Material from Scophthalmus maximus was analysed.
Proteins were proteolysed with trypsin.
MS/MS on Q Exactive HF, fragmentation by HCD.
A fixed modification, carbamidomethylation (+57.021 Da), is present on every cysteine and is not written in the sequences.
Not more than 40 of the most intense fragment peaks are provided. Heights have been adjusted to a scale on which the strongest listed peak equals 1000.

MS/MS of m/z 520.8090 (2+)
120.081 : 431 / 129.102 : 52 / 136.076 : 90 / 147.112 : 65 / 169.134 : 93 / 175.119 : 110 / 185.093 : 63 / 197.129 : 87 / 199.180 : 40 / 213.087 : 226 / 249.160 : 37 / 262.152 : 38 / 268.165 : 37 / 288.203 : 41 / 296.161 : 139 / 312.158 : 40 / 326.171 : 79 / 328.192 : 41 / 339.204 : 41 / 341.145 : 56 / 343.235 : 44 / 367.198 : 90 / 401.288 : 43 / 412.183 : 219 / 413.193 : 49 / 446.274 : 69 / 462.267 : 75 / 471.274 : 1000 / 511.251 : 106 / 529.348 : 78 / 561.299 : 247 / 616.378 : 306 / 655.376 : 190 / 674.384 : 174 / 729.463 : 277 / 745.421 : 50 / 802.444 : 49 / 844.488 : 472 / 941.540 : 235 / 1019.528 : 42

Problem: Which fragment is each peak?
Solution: y1+ (175.12) | y2+ (288.20) | y3+ (401.29) | y4+ (529.35) | y5+ (616.38) | y6+ (729.46) | y7+ (844.49) | y8+ (941.54) | y8++ (471.27) | b2+ (197.13) | b3+ (312.16) | y8-H2O++ (462.27) | a2+ (169.13) | internal-PD-CO (185.09) | internal-PD (213.09) | internal-PDL (326.17)

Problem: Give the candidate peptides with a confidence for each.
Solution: VPDLSQLLR [secure, 99%]

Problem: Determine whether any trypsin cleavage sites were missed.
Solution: No, none.

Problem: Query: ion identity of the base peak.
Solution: It is y8++ at m/z 471.274: the last 8 residues (PDLSQLLR), charge 2+.